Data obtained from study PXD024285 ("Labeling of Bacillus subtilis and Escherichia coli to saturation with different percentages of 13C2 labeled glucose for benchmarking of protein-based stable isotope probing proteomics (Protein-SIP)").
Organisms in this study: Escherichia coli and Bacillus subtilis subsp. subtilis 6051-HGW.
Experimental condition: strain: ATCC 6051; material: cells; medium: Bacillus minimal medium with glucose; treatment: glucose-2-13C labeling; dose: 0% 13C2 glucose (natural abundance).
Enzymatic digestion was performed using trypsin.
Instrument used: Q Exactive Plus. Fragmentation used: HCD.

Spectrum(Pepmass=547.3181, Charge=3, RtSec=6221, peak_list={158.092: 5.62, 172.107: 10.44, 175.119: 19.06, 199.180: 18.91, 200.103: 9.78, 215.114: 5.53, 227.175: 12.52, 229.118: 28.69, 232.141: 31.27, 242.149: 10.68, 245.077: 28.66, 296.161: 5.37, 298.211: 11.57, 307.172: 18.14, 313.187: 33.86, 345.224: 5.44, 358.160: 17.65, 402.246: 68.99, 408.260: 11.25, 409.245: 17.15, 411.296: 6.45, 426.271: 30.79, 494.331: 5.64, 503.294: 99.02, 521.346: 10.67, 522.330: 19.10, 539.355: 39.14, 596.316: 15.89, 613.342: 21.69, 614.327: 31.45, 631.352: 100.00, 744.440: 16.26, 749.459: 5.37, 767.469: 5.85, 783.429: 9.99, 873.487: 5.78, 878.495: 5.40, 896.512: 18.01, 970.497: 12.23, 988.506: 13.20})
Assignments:
175.119	y1 +R
232.141	y2 +G
345.224	y3 +I
402.246	y4 +G
503.294	y5 +T
631.352	y6 +Q
744.440	y7 +I
873.487	y8 +E
988.506	y9 +D
200.103	b2 +QA
313.187	b3 +L
426.271	b4 +L
539.355	b5 +I
767.469	b7 +ID
896.512	b8 +E
158.092	y1-17
215.114	y2-17
613.342	y6-18
614.327	y6-17
307.172	y6-18^2+
970.497	y9-18
296.161	b3-17
408.260	b4-18
409.245	b4-17
521.346	b5-18
522.330	b5-17
749.459	b7-18
878.495	b8-18
172.107	a2
199.180	int LL-28
227.175	int LL
229.118	int ID
242.149	int IQ
245.077	int DE
298.211	int ALL
358.160	int IDE
411.296	int ALLI
Likeliest peptide: QALLIIDEIQTGIGR 0.99
Intensity explained: 96%; Bonds covered: 13 of 14; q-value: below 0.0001; Measured neutral mass: 1638.932 Da